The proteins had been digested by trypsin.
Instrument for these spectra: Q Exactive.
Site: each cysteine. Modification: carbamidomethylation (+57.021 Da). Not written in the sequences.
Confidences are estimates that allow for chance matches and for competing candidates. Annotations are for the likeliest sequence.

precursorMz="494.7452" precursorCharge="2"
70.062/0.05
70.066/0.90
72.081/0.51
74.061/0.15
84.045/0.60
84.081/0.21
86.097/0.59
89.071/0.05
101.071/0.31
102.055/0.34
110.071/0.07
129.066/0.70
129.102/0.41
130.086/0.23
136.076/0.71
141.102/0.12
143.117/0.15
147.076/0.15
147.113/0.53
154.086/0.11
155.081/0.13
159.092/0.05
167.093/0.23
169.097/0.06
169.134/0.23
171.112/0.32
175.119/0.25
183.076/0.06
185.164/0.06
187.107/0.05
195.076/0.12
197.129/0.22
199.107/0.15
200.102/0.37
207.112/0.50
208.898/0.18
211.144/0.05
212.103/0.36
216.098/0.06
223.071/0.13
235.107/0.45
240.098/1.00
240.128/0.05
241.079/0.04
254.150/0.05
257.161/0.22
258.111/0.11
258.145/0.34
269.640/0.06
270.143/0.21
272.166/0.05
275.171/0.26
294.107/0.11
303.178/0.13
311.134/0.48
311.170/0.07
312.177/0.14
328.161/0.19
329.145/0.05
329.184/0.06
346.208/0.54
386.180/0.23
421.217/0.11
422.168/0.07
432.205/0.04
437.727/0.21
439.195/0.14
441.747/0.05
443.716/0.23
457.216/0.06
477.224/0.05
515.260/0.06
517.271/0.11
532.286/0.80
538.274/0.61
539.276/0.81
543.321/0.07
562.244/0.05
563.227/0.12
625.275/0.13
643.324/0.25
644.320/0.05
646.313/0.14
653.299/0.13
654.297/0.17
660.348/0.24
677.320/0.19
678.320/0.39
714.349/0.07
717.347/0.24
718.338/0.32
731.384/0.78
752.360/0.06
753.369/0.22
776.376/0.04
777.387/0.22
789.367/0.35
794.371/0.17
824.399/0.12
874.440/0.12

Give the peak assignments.
240.098 is b2-H2O, 532.286 is y4, 731.384 is y6, 84.045 is imm E-H2O, 346.208 is y3, 147.113 is y1, 311.134 is b3-H2O, 129.102 is y1-H2O, 102.055 is a1, 258.145 is y2-NH3, 101.071 is imm Q, 275.171 is y2, 643.324 is y5-NH3, 660.348 is y5, 386.180 is int AQW, 130.086 is y1-NH3, 257.161 is y2-H2O, 84.081 is imm K-NH3, 328.161 is int QAQ, 439.195 is b4-H2O, 625.275 is b5-H2O, 258.111 is b2, 714.349 is y6-NH3, 329.184 is y3-NH3, 515.260 is y4-NH3, 329.145 is b3, 159.092 is imm W, 241.079 is b2-NH3

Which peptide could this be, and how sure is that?
EQAQWAQK (99%)

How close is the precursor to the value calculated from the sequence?
Since the calculated m/z is 494.7460, the error works out to -1.6 ppm.

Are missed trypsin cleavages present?
It has none.

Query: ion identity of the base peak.
The identity of the m/z 240.098 peak is b2-H2O: the first 2 residues (EQ), charge 1+ after loss of water.